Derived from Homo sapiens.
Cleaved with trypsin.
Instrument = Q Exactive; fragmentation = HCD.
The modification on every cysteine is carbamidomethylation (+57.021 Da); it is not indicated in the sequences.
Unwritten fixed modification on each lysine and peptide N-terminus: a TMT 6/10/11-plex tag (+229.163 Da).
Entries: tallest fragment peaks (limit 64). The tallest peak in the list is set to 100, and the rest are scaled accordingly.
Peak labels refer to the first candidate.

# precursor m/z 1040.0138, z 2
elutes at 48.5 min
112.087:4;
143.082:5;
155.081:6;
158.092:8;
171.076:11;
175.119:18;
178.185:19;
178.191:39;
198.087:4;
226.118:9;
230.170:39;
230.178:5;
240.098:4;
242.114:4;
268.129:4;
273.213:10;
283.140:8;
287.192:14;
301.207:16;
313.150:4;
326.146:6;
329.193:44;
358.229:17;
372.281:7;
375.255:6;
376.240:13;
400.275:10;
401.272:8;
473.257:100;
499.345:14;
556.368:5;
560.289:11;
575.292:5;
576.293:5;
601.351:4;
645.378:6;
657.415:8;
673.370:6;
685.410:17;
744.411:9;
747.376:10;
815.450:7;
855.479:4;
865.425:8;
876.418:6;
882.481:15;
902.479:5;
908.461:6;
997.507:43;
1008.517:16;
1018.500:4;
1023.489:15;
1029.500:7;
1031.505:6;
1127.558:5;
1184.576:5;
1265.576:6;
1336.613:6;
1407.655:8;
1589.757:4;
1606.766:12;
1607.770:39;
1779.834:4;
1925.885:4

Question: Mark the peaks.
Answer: y1 +R at 175.119, y6 at 575.292, y8 +TA at 747.376, y9 +E at 876.418, y17 at 1606.766, b1 +A at 301.207, b2 +G at 358.229, b3 +N(deam) at 473.257, b4 +S at 560.289, b5 +L at 673.370, b6 +A at 744.411, b7 +A at 815.450, b8 +S at 902.479, y1-NH3 at 158.092, a1 at 273.213, a5 at 645.378, p-NH3^2 at 1031.505, Imm-R-NH3 at 112.087, intact tag at 230.170

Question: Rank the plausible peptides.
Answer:
1) AGN(deam)SLAASTAEETAGSAQGR, probability 99%

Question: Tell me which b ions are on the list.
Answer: b1, b2, b3, b4, b5, b6, b7 and b8.